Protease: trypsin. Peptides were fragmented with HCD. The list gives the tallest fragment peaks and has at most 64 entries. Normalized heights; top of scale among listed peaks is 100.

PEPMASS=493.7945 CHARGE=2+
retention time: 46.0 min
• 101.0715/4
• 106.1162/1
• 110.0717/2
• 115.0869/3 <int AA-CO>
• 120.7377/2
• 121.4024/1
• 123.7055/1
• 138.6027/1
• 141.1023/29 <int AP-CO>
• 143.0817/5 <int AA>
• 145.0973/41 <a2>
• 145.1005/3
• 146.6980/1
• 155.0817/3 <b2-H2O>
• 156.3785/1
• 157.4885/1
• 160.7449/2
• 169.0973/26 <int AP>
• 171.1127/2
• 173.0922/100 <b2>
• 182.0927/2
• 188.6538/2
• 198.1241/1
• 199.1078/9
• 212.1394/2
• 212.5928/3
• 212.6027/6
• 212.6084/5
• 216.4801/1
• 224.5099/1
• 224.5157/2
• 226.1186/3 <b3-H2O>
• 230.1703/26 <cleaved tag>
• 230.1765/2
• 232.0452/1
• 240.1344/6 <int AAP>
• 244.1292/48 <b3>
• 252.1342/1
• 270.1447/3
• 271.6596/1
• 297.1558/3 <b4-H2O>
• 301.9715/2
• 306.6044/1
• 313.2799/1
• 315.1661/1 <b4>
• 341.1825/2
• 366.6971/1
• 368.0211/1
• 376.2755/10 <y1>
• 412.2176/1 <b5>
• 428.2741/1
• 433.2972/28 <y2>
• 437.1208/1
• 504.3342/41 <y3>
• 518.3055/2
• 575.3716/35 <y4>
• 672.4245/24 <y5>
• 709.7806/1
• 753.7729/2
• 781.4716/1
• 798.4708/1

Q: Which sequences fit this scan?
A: TAAAPAAGK(tmt) (0.99)

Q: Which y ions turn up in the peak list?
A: y1, y2, y3, y4 and y5.